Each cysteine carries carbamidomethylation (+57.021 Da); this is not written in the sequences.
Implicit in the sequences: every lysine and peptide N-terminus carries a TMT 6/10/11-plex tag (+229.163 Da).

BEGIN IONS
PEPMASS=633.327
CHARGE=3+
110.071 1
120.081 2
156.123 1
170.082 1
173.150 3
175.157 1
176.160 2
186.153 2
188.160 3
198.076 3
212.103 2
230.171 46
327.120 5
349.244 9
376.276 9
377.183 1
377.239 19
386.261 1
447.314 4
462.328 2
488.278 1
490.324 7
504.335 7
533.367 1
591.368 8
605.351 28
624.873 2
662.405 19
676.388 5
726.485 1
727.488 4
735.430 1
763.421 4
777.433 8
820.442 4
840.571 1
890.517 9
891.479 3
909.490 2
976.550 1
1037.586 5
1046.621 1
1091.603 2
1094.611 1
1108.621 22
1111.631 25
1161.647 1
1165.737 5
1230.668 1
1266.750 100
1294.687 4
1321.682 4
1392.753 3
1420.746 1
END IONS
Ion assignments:
377.18  y3
488.28  b5++
1161.65  b7
1321.68  b8
1420.75  b9
1392.75  a9
120.08  imm. F
230.17  intact tag
Likeliest peptide: NGCGKVSCVTPNF
Confidence: high, 90%
Mods: only the fixed ones
Elemental formula: C75[13C]8H134N20[15N]2O24S2
Calculated monoisotopic mass: 1896.9592 Da
Matched intensity: 15%
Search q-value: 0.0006
Protein match: WAP four-disulfide core domain protein 2 (WFDC2, Q14508)
Species: Homo sapiens
Precursor neutral mass: 1896.959 Da
Order taken from the database: N1-K5, V6-S7, P11-F13

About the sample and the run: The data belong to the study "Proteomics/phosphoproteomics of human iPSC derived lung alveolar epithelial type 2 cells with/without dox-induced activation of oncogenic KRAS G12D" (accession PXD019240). Source species: Homo sapiens. Sample details: strain: iPSC line with NKX2-1 GFP and SFTPC tdTomato reporters; material: iPSC-derived alveolar epithelial type 2 cells; genotype: doxycycline-inducible KRAS G12D in AAVS1; extract: whole proteome; tmt mix: doxycycline vs vehicle. Enzyme used for proteolysis: trypsin. MS/MS acquired on Q Exactive HF-X. Processing: isotope clusters collapsed and converted to charge 1; other peaks left as measured.